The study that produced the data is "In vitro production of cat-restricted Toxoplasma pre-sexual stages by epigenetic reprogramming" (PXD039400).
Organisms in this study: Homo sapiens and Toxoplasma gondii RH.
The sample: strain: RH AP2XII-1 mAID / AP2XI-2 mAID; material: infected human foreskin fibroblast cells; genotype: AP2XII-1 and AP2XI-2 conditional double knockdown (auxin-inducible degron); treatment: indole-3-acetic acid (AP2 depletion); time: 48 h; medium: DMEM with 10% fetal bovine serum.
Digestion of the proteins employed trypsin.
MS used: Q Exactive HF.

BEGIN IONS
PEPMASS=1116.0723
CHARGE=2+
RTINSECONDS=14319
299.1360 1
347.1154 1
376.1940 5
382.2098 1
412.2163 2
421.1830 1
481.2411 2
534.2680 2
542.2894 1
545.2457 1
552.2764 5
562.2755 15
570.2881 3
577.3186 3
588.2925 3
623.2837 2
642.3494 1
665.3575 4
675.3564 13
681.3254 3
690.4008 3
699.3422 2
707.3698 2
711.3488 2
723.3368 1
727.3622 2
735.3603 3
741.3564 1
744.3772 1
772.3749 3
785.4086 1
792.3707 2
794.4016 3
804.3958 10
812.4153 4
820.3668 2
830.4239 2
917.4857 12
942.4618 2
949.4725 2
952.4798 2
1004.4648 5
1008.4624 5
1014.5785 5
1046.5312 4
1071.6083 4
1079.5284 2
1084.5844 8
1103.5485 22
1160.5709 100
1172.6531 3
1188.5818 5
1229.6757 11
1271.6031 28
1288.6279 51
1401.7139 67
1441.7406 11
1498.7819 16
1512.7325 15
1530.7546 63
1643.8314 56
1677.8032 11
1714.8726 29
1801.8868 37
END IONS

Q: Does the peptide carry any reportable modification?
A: No modification to report.

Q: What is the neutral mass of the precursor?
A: The value is 2230.130 Da, the product of (m/z − 1.00728) and 2.

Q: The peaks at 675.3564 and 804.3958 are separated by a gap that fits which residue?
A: The gap comes to 129.0394. The residue that fits is glutamate (E), residue mass 129.0426.

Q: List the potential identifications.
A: GASTLSALELQGGELEIWSNR
Conf.: almost certain

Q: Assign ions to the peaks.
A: 299.1360 [b4-H2O]; 376.1940 [y3]; 412.2163 [b5-H2O]; 545.2457 [y4-NH3]; 562.2755 [y4]; 570.2881 [b7-H2O]; 588.2925 [b7]; 675.3564 [y5]; 804.3958 [y6]; 812.4153 [b9-H2O]; 830.4239 [b9]; 917.4857 [y7]; 1046.5312 [y8]; 1103.5485 [y9]; 1160.5709 [y10]; 1271.6031 [y11-NH3]; 1288.6279 [y11]; 1401.7139 [y12]; 1512.7325 [y13-H2O]; 1530.7546 [y13]; 1643.8314 [y14]; 1714.8726 [y15]; 1801.8868 [y16]
Looks chimeric with: KIWC(+57.02)FGPDGTGPNILTDITK (2+), giving 577.3186 [y5]; 690.4008 [y6]; 735.3603 [b5]; 1004.4648 [b8]; 1014.5785 [y9]; 1071.6083 [y10]; 1172.6531 [y11]; 1229.6757 [y12]; 1498.7819 [y15]